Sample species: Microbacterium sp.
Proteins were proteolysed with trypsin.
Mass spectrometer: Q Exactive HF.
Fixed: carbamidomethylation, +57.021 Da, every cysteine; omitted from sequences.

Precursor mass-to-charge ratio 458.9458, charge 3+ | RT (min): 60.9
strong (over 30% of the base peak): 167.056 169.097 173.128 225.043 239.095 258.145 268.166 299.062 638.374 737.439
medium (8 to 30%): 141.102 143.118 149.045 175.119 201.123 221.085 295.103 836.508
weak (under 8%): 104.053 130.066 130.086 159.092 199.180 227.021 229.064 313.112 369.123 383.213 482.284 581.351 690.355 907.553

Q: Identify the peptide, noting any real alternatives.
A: SLGLPAVVGVVHAR (0.99)

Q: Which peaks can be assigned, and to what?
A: 141.102 [int. PA-CO]; 169.097 [int. PA]; 173.128 [a2]; 175.119 [y1]; 201.123 [b2]; 258.145 [b3]; 268.166 [int. GLP]; 383.213 [y3]; 482.284 [y4]; 581.351 [y5]; 638.374 [y6]; 737.439 [y7]; 836.508 [y8]; 907.553 [y9]

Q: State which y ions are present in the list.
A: y1, y3, y4, y5, y6, y7, y8 and y9.

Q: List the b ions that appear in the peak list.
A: b2 and b3.